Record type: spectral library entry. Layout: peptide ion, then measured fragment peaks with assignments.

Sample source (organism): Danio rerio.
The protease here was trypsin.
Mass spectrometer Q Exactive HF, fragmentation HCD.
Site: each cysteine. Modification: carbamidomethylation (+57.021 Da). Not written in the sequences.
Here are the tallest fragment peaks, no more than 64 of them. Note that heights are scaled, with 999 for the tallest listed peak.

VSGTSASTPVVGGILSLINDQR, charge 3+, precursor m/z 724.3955
110.072 136
120.081 369
129.103 264
133.043 269
136.076 115
143.119 180
147.113 198
159.091 112
159.113 103 a2
171.114 198
173.129 127
175.119 193 y1
184.073 97
197.129 142
201.124 729
212.996 329
215.139 295
228.134 120 int(GGI)
229.120 203
242.151 103
243.134 316
244.130 120 b3
261.156 270
303.178 541 y2
356.219 103
374.241 132
487.327 102
532.248 349 y4
553.276 121
616.369 97
645.333 659 y5
655.308 143
673.317 138 b8-H2O
693.358 191
729.453 143
730.455 162
753.388 197
758.414 325 y6
759.427 119
806.440 168
829.524 97
845.449 999 y7
866.487 314
867.474 193
887.448 129 b10
935.481 193
958.534 562 y8
965.536 203
986.510 90 b11
1006.529 161
1036.580 222
1057.590 104
1058.595 157
1059.586 189
1082.547 133 b13-H2O
1093.548 340
1100.557 367 b13
1164.636 155
1185.646 258 a14
1186.664 120
1202.617 98
1206.617 131
1213.645 131 b14
1219.634 277
Reliability: 0.99